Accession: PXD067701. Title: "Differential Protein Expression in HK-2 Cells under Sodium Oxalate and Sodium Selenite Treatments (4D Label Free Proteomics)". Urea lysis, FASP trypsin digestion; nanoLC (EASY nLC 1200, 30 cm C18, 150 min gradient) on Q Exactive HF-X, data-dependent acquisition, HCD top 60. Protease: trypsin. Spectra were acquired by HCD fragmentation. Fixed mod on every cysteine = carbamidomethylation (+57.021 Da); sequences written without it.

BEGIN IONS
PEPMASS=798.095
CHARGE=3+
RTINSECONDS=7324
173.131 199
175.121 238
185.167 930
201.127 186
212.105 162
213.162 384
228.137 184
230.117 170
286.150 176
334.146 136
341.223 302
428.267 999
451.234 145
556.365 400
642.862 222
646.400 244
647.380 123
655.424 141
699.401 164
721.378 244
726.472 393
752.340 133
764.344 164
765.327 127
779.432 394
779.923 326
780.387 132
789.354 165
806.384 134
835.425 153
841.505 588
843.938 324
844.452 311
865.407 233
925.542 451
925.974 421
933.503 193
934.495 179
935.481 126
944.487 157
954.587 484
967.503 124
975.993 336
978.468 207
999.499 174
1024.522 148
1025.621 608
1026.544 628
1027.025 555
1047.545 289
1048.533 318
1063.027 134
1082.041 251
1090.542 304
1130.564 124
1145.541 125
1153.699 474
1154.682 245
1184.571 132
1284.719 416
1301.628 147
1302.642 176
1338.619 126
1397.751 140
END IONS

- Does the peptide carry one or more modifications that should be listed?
  Nope.

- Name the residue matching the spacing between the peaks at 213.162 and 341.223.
  The separation is 128.061, consistent with glutamine (Q) at residue mass 128.059.

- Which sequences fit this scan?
  LVQTTYECLMQAIDAVKPGVR 99%

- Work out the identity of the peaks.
  175.121 = y(1) | 185.167 = a(2) | 212.105 = int(QT-H2O) | 213.162 = b(2) | 228.137 = int(VQ) | 230.117 = int(QT) | 341.223 = b(3) | 428.267 = y(4) | 556.365 = y(5) | 642.862 = y(12)++ | 655.424 = y(6) | 699.401 = y(13)++ | 726.472 = y(7) | 779.432 = y(14)++ | 835.425 = b(7) | 841.505 = y(8) | 843.938 = y(15)++ | 954.587 = y(9) | 967.503 = y(17)-NH3++ | 975.993 = y(17)++ | 1025.621 = y(10) | 1026.544 = y(18)++ | 1082.041 = y(19)-NH3++ | 1090.542 = y(19)++ | 1153.699 = y(11) | 1284.719 = y(12)